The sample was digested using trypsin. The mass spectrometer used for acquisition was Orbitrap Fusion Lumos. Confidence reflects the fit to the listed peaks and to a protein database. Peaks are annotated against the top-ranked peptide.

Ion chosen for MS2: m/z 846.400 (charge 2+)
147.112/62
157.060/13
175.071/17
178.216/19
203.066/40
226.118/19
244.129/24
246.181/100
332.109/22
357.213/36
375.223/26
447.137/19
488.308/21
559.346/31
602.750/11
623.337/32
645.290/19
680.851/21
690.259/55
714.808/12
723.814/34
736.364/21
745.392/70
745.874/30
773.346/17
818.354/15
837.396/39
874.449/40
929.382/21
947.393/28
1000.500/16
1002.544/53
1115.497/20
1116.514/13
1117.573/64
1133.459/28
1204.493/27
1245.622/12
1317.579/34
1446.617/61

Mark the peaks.
y1 = 147.11 | y2 = 246.18 | y3 = 375.22 | y4 = 488.31 | y5 = 559.35 | y8 = 874.45 | y9 = 1002.54 | y10 = 1117.57 | y11(2+) = 623.34 | y12(2+) = 680.85 | b2 = 203.07 | b3 = 332.11 | b4 = 447.14 | b6 = 690.26 | b7 = 818.35 | b8 = 947.39 | b10 = 1133.46 | b11 = 1204.49 | b11(2+) = 602.75 | b12 = 1317.58 | b13 = 1446.62 | b13(2+) = 723.81 | b14(2+) = 773.35 | y3-H2O = 357.21 | y13-H2O(2+) = 736.36 | b8-H2O = 929.38 | b13-H2O(2+) = 714.81 | a2 = 175.07 | p-H2O(2+) = 837.40 | int. DK = 244.13

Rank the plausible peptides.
{"SDEDKDKEGEALEVK": "almost certain, 99%"}

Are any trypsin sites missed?
missed=2; after K5 and K7.